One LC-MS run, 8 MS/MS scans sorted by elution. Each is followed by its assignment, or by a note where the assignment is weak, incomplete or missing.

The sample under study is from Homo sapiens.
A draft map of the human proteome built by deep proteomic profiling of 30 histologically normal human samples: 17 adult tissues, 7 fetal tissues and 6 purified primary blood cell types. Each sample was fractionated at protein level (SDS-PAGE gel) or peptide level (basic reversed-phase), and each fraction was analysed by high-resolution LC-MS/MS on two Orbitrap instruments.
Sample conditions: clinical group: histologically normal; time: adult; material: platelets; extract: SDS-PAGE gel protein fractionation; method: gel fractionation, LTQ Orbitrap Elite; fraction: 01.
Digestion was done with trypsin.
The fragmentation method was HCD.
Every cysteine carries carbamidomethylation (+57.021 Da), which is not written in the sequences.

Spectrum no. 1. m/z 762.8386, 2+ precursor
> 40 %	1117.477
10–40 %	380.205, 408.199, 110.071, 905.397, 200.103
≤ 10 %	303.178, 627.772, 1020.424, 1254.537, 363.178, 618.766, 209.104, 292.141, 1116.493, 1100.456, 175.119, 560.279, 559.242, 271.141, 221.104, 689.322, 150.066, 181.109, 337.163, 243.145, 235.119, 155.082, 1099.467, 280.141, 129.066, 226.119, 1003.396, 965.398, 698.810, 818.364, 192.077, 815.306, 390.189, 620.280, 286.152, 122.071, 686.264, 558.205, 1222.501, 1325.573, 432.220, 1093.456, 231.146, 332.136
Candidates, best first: {"GAAAHPDSEEQQ[Deamidated]QR": "98%"}
Calculated monoisotopic mass: 1523.6601 Da
Precursor error: +1.7 ppm
Bonds covered: 12 of 13
Taxon: Homo sapiens
Ions assigned: y1+ at 175.119 | y2+ at 303.178 | y3+ at 432.220 | y4+ at 560.279 | y5+ at 689.322 | y6+ at 818.364 | y7+ at 905.397 | y8+ at 1020.424 | y9+ at 1117.477 | y9++ at 559.242 | y10+ at 1254.537 | y10++ at 627.772 | y11+ at 1325.573 | y12++ at 698.810 | b2+ at 129.066 | b3+ at 200.103 | b4+ at 271.141 | b5+ at 408.199 | b7+ at 620.280 | b10+ at 965.398 | b11+ at 1093.456 | b12+ at 1222.501 | y2-NH3+ at 286.152 | y8-NH3+ at 1003.396 | y9-H2O+ at 1099.467 | y9-NH3+ at 1100.456 | y10-H2O++ at 618.766 | b5-H2O+ at 390.189 | a4+ at 243.145 | a5+ at 380.205 | internal AH-CO at 181.109 | internal AH at 209.104 | internal HP at 235.119 | internal AAH at 280.141 | internal PDSEE at 558.205 | internal PDSEEQ at 686.264 | imm. H at 110.071

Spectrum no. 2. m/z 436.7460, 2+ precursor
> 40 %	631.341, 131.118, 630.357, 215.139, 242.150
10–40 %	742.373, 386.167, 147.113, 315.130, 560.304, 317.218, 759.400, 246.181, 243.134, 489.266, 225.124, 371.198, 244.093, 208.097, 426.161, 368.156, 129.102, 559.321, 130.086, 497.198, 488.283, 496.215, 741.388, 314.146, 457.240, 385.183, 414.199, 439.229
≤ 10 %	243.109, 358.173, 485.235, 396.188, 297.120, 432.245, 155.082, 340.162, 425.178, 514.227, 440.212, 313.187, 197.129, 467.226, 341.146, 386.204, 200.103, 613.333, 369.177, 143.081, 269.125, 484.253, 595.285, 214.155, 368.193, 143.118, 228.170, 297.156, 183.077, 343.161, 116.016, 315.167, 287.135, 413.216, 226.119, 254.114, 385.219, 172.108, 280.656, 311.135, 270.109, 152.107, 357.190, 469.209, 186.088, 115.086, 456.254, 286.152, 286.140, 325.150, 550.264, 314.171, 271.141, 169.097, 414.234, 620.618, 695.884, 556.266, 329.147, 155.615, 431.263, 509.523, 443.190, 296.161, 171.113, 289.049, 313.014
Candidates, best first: {"LQAAGN[Deamidated]AVK": "99%"}
Calculated monoisotopic mass: 871.4763 Da
Precursor error: +1.3 ppm
Bonds covered: 8 of 8
Ions assigned: y1+ at 147.113 | y2+ at 246.181 | y3+ at 317.218 | y4+ at 432.245 | y5+ at 489.266 | y6+ at 560.304 | y6++ at 280.656 | y7+ at 631.341 | y8+ at 759.400 | b2+ at 242.150 | b3+ at 313.187 | y1-H2O+ at 129.102 | y1-NH3+ at 130.086 | y2-H2O+ at 228.170 | y4-H2O+ at 414.234 | y8-NH3+ at 742.373 | b2-NH3+ at 225.124 | b3-NH3+ at 296.161 | a2+ at 214.155 | internal AAG at 200.103 | internal AGN[Deamidated] at 244.093 | internal QAA at 271.141 | internal N[Deamidated]AV at 286.140 | internal AAGN[Deamidated] at 315.130 | internal GN[Deamidated]AV at 343.161

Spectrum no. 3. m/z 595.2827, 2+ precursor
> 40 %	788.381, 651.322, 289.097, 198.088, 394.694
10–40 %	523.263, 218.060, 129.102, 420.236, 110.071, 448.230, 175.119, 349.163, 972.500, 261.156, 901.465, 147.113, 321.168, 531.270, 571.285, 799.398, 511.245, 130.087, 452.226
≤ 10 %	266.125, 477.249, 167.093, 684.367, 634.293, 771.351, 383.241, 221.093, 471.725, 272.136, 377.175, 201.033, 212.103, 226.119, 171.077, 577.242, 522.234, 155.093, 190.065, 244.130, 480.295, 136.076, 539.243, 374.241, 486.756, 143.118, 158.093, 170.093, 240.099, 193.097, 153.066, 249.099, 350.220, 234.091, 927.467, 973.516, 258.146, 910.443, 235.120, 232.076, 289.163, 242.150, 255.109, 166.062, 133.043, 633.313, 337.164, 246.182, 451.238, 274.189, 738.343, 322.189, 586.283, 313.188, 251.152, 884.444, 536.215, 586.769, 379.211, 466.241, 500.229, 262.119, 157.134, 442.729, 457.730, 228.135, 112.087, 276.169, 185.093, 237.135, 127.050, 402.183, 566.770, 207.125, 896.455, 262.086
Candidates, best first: {"GCAIHQAYNR": "99%"}
Calculated monoisotopic mass: 1188.5458 Da
Precursor error: +4.2 ppm
Bonds covered: 9 of 9
Taxon: Homo sapiens
Ions assigned: y1+ at 175.119 | y2+ at 289.163 | y3+ at 452.226 | y4+ at 523.263 | y5+ at 651.322 | y6+ at 788.381 | y6++ at 394.694 | y7+ at 901.465 | y7++ at 451.238 | y8+ at 972.500 | y8++ at 486.756 | y9++ at 566.770 | b2+ at 218.060 | b3+ at 289.097 | b4+ at 402.183 | b5+ at 539.243 | b7+ at 738.343 | y1-NH3+ at 158.093 | y2-NH3+ at 272.136 | y5-NH3+ at 634.293 | y6-NH3+ at 771.351 | y7-NH3+ at 884.444 | a2+ at 190.065 | a5+ at 511.245 | parent-NH3++ at 586.769 | internal CA at 232.076 | internal IH at 251.152 | internal HQ at 266.125 | internal AIH at 322.189 | internal HQA at 337.164 | internal IHQ at 379.211 | internal HQAY at 500.229 | imm. H at 110.071 | imm. R-NH3 at 112.087 | imm. C(cam) at 133.043 | imm. Y at 136.076

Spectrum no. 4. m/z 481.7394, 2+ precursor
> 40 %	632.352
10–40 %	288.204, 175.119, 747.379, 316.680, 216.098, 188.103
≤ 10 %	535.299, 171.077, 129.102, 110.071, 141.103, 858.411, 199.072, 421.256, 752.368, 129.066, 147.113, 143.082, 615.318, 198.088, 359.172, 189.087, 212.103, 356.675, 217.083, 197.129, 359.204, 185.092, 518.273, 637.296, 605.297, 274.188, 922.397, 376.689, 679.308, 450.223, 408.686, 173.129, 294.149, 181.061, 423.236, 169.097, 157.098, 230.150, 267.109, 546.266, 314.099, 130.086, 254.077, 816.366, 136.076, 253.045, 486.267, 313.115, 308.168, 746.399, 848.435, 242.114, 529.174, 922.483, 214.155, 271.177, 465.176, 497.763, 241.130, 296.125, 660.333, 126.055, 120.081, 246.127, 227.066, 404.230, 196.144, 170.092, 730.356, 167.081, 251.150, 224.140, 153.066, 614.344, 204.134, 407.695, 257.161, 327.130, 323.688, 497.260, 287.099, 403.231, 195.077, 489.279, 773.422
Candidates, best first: {"NTN[Deamidated]PNFVR": "99%"}
Calculated monoisotopic mass: 961.4617 Da
Precursor error: +2.6 ppm
Bonds covered: 7 of 7
Ions assigned: y1+ at 175.119 | y2+ at 274.188 | y3+ at 421.256 | y4+ at 535.299 | y5+ at 632.352 | y5++ at 316.680 | y6+ at 747.379 | y7+ at 848.435 | b2+ at 216.098 | y2-NH3+ at 257.161 | y3-NH3+ at 404.230 | y4-NH3+ at 518.273 | y5-NH3++ at 308.168 | y6-NH3+ at 730.356 | b2-H2O+ at 198.088 | b2-NH3+ at 199.072 | b3-H2O+ at 313.115 | b3-NH3+ at 314.099 | a2+ at 188.103 | internal TN[Deamidated]-CO at 189.087 | internal PN at 212.103 | internal TN[Deamidated] at 217.083 | internal N[Deamidated]PN at 327.130 | internal PNF at 359.172 | imm. F at 120.081

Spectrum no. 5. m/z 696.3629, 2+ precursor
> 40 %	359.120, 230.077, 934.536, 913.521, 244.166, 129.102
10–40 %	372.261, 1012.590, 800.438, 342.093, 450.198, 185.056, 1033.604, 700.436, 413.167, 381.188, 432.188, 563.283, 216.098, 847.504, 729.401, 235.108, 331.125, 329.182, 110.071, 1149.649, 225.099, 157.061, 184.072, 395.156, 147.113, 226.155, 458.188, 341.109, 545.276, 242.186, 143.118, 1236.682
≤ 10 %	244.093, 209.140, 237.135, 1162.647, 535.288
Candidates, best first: {"NN[Deamidated]EVSFSQIKPK": "70%", "N[Deamidated]NEVSFSQIKPK": "30%"}
Same sequence; the site is what is uncertain.
Taxon: Homo sapiens
Ions assigned, assuming the first: y1+ at 147.113 | y2+ at 244.166 | y3+ at 372.261 | y6+ at 700.436 | y7+ at 847.504 | y8+ at 934.536 | y9+ at 1033.604 | y10+ at 1162.647 | b2+ at 230.077 | b3+ at 359.120 | b4+ at 458.188 | y1-H2O+ at 129.102 | y2-H2O+ at 226.155 | b3-H2O+ at 341.109 | b3-NH3+ at 342.093 | a3+ at 331.125 | internal SQ at 216.098 | internal SF at 235.108 | internal IK at 242.186 | internal SQI at 329.182 | internal SFSQ at 450.198

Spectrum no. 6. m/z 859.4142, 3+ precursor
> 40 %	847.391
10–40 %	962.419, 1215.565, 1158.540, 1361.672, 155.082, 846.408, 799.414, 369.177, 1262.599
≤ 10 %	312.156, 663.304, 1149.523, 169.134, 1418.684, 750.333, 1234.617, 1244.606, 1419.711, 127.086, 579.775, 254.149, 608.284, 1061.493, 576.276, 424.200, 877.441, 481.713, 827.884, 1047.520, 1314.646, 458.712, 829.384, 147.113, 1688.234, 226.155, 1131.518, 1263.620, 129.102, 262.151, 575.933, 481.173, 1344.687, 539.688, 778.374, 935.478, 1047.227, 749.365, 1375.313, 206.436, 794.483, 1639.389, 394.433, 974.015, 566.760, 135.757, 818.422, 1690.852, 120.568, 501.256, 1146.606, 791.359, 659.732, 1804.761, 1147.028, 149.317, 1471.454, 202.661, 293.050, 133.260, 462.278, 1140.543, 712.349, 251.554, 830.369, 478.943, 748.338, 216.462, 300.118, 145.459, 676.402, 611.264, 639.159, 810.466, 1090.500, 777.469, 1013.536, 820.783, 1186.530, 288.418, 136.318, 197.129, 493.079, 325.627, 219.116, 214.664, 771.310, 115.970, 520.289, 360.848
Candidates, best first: {"AGSPTAPVHDESLVGPVDPSSGQQ[Deamidated]SR": "50%", "AGSPTAPVHDESLVGPVDPSSGQ[Deamidated]QSR": "40%"}
Same sequence; the site is what is uncertain.
Taxon: Homo sapiens
Ions assigned, assuming the first: y2+ at 262.151 | y5+ at 576.276 | y6+ at 663.304 | y7+ at 750.333 | y8+ at 847.391 | y8++ at 424.200 | y9+ at 962.419 | y9++ at 481.713 | y10+ at 1061.493 | y11+ at 1158.540 | y11++ at 579.775 | y12+ at 1215.565 | y12++ at 608.284 | y13+ at 1314.646 | b9+ at 818.422 | b12+ at 1149.523 | b13+ at 1262.599 | b14+ at 1361.672 | b15+ at 1418.684 | y8-H2O+ at 829.384 | y8-NH3+ at 830.369 | y11-H2O+ at 1140.543 | b12-H2O+ at 1131.518 | b13-H2O+ at 1244.606 | b16-H2O++ at 749.365 | internal GP-CO at 127.086 | internal GP at 155.082 | internal PV-CO at 169.134 | internal PV at 197.129 | internal VGP at 254.149 | internal DPS at 300.118 | internal PVD at 312.156 | internal GPVD at 369.177

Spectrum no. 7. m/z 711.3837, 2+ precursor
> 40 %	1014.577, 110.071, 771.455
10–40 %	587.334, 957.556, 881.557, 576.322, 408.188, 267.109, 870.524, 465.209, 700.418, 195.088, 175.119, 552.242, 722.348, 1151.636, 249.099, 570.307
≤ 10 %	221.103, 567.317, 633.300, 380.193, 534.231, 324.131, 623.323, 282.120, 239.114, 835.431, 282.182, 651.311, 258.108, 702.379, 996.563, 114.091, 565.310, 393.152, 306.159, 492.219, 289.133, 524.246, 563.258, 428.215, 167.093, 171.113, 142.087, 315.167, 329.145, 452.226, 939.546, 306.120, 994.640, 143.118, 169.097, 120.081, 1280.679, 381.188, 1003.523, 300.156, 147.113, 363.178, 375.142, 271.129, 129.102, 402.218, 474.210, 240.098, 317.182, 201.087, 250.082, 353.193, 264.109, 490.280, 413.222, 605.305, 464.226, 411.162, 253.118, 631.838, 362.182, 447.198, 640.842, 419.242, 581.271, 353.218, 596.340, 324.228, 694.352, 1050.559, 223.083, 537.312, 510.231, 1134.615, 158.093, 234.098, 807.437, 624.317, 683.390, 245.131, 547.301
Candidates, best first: {"[Acetyl]-VEHGSVALPAIMR": "99%"}
Calculated monoisotopic mass: 1420.7497 Da
Precursor error: +2.2 ppm
Bonds covered: 12 of 12
Taxon: Homo sapiens
Ions assigned: y1+ at 175.119 | y2+ at 306.159 | y3+ at 419.242 | y4+ at 490.280 | y5+ at 587.334 | y6+ at 700.418 | y7+ at 771.455 | y8+ at 870.524 | y9+ at 957.556 | y10+ at 1014.577 | y11+ at 1151.636 | y11++ at 576.322 | y12+ at 1280.679 | y12++ at 640.842 | b1+ at 142.087 | b2+ at 271.129 | b3+ at 408.188 | b4+ at 465.209 | b5+ at 552.242 | b6+ at 651.311 | b7+ at 722.348 | b8+ at 835.431 | b10+ at 1003.523 | y1-NH3+ at 158.093 | y2-NH3+ at 289.133 | y3-NH3+ at 402.218 | y5-NH3+ at 570.307 | y6-NH3+ at 683.390 | y9-H2O+ at 939.546 | y10-H2O+ at 996.563 | y11-NH3+ at 1134.615 | y11-H2O++ at 567.317 | y12-H2O++ at 631.838 | b2-H2O+ at 253.118 | b4-H2O+ at 447.198 | b5-H2O+ at 534.231 | b6-H2O+ at 633.300 | a1+ at 114.091 | a3+ at 380.193 | a5+ at 524.246 | a7+ at 694.352 | a8+ at 807.437 | parent-H2O++ at 702.379 | internal VA-CO at 143.118 | internal HG-CO at 167.093 | internal PA at 169.097 | internal VA at 171.113 | internal HG at 195.088 | internal EH-CO at 239.114 | internal IM at 245.131 | internal EH-H2O at 249.099 | internal HGS-H2O at 264.109 | internal EH at 267.109 | internal HGS at 282.120 | internal ALP at 282.182 | internal EHG-H2O at 306.120 | internal GSVA at 315.167 | internal EHG at 324.131 | internal ALPA at 353.218 | internal HGSV at 381.188 | internal EHGS at 411.162 | internal PAIM at 413.222 | imm. H at 110.071

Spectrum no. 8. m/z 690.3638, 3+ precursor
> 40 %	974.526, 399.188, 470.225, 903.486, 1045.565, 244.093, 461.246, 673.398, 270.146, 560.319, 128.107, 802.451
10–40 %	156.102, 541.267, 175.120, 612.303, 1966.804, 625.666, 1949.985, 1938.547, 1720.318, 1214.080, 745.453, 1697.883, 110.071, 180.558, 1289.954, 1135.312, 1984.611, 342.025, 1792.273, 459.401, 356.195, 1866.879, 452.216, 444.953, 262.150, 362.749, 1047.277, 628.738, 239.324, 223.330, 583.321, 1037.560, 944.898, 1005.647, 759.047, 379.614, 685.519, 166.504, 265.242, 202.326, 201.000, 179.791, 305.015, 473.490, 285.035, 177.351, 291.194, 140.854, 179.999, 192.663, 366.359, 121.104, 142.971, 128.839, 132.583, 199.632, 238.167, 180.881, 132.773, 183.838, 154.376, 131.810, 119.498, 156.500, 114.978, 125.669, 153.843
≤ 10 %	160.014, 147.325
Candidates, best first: {"[Acetyl]-LNEAAAGLNQAATELVQASR": "99%"}
Calculated monoisotopic mass: 2068.0549 Da
Precursor error: +7.1 ppm
Bonds covered: 15 of 19
Taxon: Homo sapiens
Ions assigned: y1+ at 175.120 | y2+ at 262.150 | y4+ at 461.246 | y5+ at 560.319 | y6+ at 673.398 | y7+ at 802.451 | y8+ at 903.486 | y9+ at 974.526 | y10+ at 1045.565 | b1+ at 156.102 | b2+ at 270.146 | b3+ at 399.188 | b4+ at 470.225 | b5+ at 541.267 | b6+ at 612.303 | b4-H2O+ at 452.216 | a1+ at 128.107 | internal NE at 244.093 | internal LNQ at 356.195